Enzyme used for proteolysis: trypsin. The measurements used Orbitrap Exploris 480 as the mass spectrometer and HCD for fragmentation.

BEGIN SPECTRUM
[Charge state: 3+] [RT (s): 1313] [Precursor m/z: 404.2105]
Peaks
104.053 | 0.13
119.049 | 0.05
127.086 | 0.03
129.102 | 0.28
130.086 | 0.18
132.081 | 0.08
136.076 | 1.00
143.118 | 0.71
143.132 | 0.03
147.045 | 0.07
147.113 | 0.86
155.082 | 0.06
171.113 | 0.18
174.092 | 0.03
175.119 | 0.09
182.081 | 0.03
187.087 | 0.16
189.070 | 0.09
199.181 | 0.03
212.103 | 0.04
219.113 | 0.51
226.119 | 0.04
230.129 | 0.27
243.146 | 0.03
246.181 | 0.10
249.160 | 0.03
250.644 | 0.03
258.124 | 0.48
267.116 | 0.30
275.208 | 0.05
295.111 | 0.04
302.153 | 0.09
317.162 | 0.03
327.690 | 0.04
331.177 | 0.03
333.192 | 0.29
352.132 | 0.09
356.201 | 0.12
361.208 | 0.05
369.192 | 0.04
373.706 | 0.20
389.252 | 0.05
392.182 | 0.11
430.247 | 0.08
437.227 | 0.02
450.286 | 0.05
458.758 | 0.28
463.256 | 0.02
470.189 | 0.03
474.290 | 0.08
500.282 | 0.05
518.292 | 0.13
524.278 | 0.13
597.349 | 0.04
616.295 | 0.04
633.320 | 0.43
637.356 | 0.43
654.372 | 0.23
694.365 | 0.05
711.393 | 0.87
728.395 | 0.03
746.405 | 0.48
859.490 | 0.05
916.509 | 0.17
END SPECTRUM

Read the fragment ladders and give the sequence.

The precursor m/z of 404.2105 at charge 3+ translates to a neutral mass of 1209.610 Da.

The y-ion series, read from the C-terminus, with a start of 19.018 (water plus a proton):
y1 147.113: +128.095 = K
y2 275.208: +128.095 = K
y3 389.252: +114.044 = N
y4 518.292: +129.040 = E
y5 633.320: +115.028 = D
y6 746.405: +113.085 = L/I
y7 859.490: +113.085 = L/I
y8 916.509: +57.019 = G
Subtracting the last y ion from MH+: 294.11 = a gap, perhaps F + M(+15.99), or M + Y

Reading the b ions from the N-terminus, with a proton (1.007) as the start:
b2 295.111: +294.104 = a gap, perhaps F + M(+15.99), or M + Y
b3 352.132: +57.021 = G

What the steps support is <gap 294.104>GLLDENKK; they leave the rest open. Mass does not tell L from I, so L stands for either.

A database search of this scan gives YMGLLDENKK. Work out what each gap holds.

YM weighs 294.104, for the gap of 294.104.
Whole peptide: calculated 1209.606 Da, measured 1209.610.

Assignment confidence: 0.99
Assigned peaks:
mz,ion
147.113,y1
275.208,y2
389.252,y3
518.292,y4
633.320,y5
317.162,y5(2+)
746.405,y6
373.706,y6(2+)
859.490,y7
430.247,y7(2+)
916.509,y8
458.758,y8(2+)
524.278,y9(2+)
295.111,b2
352.132,b3
129.102,y1-H2O
130.086,y1-NH3
500.282,y4-H2O
250.644,y4-H2O(2+)
616.295,y5-NH3
728.395,y6-H2O
267.116,a2
143.118,internal GL-CO
171.113,internal GL
189.070,internal MG
243.146,internal NK
302.153,internal MGL
104.053,imm M
136.076,imm Y